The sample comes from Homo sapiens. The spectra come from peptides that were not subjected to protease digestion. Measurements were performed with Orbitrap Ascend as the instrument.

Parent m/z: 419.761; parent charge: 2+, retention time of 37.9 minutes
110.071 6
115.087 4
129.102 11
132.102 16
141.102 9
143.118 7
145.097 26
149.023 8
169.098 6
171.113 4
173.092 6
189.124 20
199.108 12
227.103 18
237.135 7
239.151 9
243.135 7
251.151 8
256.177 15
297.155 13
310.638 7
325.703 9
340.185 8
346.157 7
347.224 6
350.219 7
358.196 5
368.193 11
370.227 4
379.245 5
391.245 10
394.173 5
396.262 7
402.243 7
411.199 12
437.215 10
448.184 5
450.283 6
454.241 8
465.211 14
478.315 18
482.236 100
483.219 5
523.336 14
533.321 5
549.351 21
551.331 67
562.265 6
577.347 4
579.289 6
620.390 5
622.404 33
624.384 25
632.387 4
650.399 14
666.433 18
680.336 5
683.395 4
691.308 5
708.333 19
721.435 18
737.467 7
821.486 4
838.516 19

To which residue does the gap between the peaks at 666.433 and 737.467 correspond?
The two peaks differ by 71.034; this matches alanine (A), residue mass 71.037.

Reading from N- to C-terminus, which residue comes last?
V = valine.

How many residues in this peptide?
It has 8 residues.

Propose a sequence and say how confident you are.
TAKLHVAV (0.99)

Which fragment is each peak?
- y2 +AV, 189.12
- y6, 666.43
- y7 +A, 737.47
- b2 +TA, 173.09
- b5 +KLH, 551.33
- b6 +V, 650.40
- b6^2, 325.70
- b7 +A, 721.44
- y2-18, 171.11
- b4-18, 396.26
- b5-18, 533.32
- b6-18, 632.39
- a2, 145.10
- a5, 523.34
- a6, 622.40
- prec, 838.52
- int LHV, 350.22
- int KLH, 379.25
- int AKLH, 450.28
- int KLHV, 478.32
- immonium H, 110.07

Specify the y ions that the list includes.
y2, y6 and y7.

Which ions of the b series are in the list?
b2, b5, b6 and b7.